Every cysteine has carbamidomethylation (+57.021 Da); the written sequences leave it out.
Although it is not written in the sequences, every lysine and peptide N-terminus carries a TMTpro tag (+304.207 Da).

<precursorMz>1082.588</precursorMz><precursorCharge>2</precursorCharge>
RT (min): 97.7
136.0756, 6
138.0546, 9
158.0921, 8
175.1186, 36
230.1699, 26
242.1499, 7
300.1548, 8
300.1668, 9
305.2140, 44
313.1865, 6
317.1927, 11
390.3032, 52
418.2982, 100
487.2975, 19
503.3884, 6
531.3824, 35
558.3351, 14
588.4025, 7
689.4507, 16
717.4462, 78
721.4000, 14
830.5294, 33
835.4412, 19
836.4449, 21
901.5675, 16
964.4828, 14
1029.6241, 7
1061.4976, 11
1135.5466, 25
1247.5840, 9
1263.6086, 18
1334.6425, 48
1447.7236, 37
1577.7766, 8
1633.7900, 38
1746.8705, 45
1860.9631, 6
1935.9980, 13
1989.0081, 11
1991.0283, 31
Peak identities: 175.1186 (y1), 317.1927 (y3), 487.2975 (y5), 558.3351 (y6), 721.4000 (y7), 835.4412 (y8), 964.4828 (y9), 1135.5466 (y11), 1263.6086 (y12), 1334.6425 (y13), 1447.7236 (y14), 1633.7900 (y16), 1746.8705 (y17), 418.2982 (b1), 531.3824 (b2), 588.4025 (b3), 717.4462 (b4), 830.5294 (b5), 901.5675 (b6), 1029.6241 (b7), 158.0921 (y1-NH3), 300.1668 (y3-NH3), 1061.4976 (y10-NH3), 390.3032 (a1), 503.3884 (a2), 689.4507 (a4), 242.1499 (internal-AGI), 300.1548 (internal-LGE), 313.1865 (internal-IAQ), 136.0756 (imm Y), 305.2140 (whole tag), 836.4449 (y8 isotope)
Peptide matches:
* LLGEIAQGNENYAGIAAR [99%]
PTMs: only the fixed ones
Theoretical neutral mass: 2163.1609 Da
Intensity explained: 88%
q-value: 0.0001
Protein match: Talin-1 (Tln1, P26039)
Protein positions: 1105-1122
Taxon: Mus musculus
Neutral mass: 2163.161 Da

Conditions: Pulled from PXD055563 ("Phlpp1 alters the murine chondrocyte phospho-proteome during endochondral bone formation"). Derived from Mus musculus. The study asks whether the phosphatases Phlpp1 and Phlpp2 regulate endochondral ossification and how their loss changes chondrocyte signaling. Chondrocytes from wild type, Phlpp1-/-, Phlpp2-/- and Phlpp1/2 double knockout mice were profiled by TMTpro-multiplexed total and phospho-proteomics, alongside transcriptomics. Conditions of this sample: material: chondrocytes; extract: total protein (unenriched); fraction: 07. Proteins were cut into peptides with trypsin. The experiment used Orbitrap Fusion Lumos as its mass spectrometer.